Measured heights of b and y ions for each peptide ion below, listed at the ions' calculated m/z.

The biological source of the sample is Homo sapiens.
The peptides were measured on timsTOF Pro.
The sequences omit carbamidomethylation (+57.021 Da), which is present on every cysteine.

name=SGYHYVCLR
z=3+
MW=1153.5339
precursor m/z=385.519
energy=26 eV
# Ion m/z  relative abundance [%]  annotation
288.203  23  y2
355.686  41  y5^2
424.216  57  y6^2
445.183  42  b4
448.234  18  y3
547.302  100  y4
707.315  37  b6
710.365  43  y5
847.424  30  y6
END

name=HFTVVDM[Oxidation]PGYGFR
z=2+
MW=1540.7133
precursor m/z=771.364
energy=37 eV
# Ion m/z  relative abundance [%]  annotation
285.135  100  b2
485.251  15  b4
584.319  38  b5
599.294  25  y5
696.346  26  y6
699.346  8  b6
843.382  18  y7
958.409  25  y8
1257.593  13  y11
1404.662  6  y12
END

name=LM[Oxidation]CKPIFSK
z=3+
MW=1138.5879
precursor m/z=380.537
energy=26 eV
# Ion m/z  relative abundance [%]  annotation
234.145  100  y2
381.213  42  y3
494.297  56  y4
549.252  29  b4
591.350  65  y5
719.445  64  y6
759.389  38  b6
879.476  33  y7
END

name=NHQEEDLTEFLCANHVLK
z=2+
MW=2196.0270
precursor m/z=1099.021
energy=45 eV
# Ion m/z  relative abundance [%]  annotation
252.109  100  b2
359.265  63  y3
509.210  57  b4
610.367  73  y5
638.253  57  b5
681.404  91  y6
753.280  51  b6
841.435  56  y7
866.364  14  b7
954.519  66  y8
967.412  84  b8
1096.454  17  b9
1101.587  70  y9
1230.630  33  y10
1243.523  34  b10
1356.607  90  b11
END